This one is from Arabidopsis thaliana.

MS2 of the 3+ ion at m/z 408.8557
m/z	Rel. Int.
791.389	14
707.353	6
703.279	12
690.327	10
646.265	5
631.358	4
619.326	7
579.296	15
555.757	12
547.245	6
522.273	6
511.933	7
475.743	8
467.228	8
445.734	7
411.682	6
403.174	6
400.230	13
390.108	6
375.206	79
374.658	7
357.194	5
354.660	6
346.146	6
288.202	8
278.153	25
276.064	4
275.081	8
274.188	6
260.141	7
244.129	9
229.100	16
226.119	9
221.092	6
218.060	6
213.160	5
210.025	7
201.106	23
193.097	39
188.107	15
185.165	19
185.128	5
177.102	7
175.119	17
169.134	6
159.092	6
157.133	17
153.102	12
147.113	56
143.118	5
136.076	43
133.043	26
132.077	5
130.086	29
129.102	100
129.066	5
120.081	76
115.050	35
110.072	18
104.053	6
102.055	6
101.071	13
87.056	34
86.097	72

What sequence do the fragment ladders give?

The precursor is at m/z 408.8557, its charge is 3+, and its neutral mass is 1223.545 Da.

The y ladder begins at 19.018 (water plus a proton) and is read from the C-terminus:
y1 147.113: +128.095 = K
y2 278.153: +131.040 = M
y3 375.206: +97.053 = P
y4 522.273: +147.067 = F
y5 579.296: +57.023 = G
y6 707.353: +128.057 = Q
From the final y ion to the full peptide (MH+): 517.20 = an unassigned stretch

The b-ion series, read from the N-terminus, with a start of 1.007 (one proton):
b(n) 115.050: +114.043 = a gap consistent with N, or G + G
b(n) 275.081: +160.031 = C(+57.02)
b(n) 390.108: +115.027 = D
b(n) 646.265: +256.157 = a gap, perhaps K + Q
b(n) 703.279: +57.014 = G

From b 390.108, y 707.353 and the neutral mass: 128.10 = K

Combined: <gap 114.043>C(+57.02)DKQGFPMK. These steps give only the mass of each gap.

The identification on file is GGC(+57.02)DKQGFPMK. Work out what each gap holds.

Gap 114.043 -> GG (114.043)
Whole peptide: calculated 1223.543 Da, measured 1223.545.

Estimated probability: 0.99
Annotation:
| m/z | ion |
|---|---|
| 147.11 | y1 |
| 278.15 | y2 |
| 375.21 | y3 |
| 188.11 | y3++ |
| 522.27 | y4 |
| 579.30 | y5 |
| 707.35 | y6 |
| 475.74 | y8++ |
| 555.76 | y9++ |
| 115.05 | b2 |
| 275.08 | b3 |
| 390.11 | b4 |
| 646.27 | b6 |
| 703.28 | b7 |
| 129.10 | y1-H2O |
| 130.09 | y1-NH3 |
| 260.14 | y2-H2O |
| 357.19 | y3-H2O |
| 690.33 | y6-NH3 |
| 467.23 | y8-NH3++ |
| 547.25 | y9-NH3++ |
| 87.06 | a2 |
| 201.11 | PM-CO internal |
| 218.06 | GC(+57.02) internal |
| 229.10 | PM internal |
| 244.13 | DK internal |
| 276.06 | C(+57.02)D internal |
| 101.07 | imm(Q) |
| 104.05 | imm(M) |
| 120.08 | imm(F) |
| 133.04 | imm(C(cam)) |